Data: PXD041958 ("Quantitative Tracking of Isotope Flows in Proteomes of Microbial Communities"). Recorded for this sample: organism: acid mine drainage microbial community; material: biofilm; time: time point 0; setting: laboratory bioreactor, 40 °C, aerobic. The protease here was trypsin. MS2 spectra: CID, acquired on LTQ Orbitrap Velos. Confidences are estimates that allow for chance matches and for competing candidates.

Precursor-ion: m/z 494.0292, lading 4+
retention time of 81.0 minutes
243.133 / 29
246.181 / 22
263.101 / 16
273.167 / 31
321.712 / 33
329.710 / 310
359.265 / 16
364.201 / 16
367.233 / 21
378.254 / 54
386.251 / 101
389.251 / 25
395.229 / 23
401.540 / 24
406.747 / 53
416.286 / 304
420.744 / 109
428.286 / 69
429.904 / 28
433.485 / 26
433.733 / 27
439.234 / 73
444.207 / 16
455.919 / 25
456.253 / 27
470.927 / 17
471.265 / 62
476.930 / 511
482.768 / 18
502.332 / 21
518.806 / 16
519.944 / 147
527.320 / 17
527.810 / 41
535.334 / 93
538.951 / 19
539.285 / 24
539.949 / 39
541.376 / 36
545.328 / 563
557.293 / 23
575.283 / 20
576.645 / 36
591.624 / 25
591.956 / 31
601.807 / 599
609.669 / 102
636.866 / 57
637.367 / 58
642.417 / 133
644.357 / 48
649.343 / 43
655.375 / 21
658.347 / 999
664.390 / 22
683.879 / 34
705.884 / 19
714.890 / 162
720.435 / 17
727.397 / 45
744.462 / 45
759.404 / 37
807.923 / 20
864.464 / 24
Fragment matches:
m/z 658.347: b12^2+
m/z 601.807: b11^2+
m/z 545.328: y5
m/z 476.930: b13^3+
m/z 329.710: y6^2+
m/z 416.286: y4
m/z 714.890: b13^2+
m/z 519.944: b14^3+
m/z 609.669: b17^3+
m/z 386.251: y7^2+
m/z 439.234: b12^3+
m/z 649.343: b12-H2O^2+
m/z 759.404: b7
m/z 576.645: b16^3+
m/z 273.167: y5^2+
m/z 243.133: int(EI)
m/z 864.464: b16^2+
m/z 401.540: b11^3+
m/z 539.285: b15^3+ iso1
m/z 246.181: y2
m/z 664.390: y12^2+
m/z 807.923: b15^2+
m/z 575.283: b5
m/z 705.884: b13-H2O^2+
m/z 538.951: b15^3+
m/z 527.320: y5-H2O
m/z 444.207: int(KEGE)
m/z 359.265: y3
Ranked matches:
1. KVTMDALKEGEILEGIVK - very high, 99%
Modified residues: none
Molecular formula: C87H153N21O28S
Calculated mass: 1972.0915 Da
Matched intensity: 75%
Neutral mass: 1972.088 Da
Residues the ladder does not order: K1-D5, K8-E11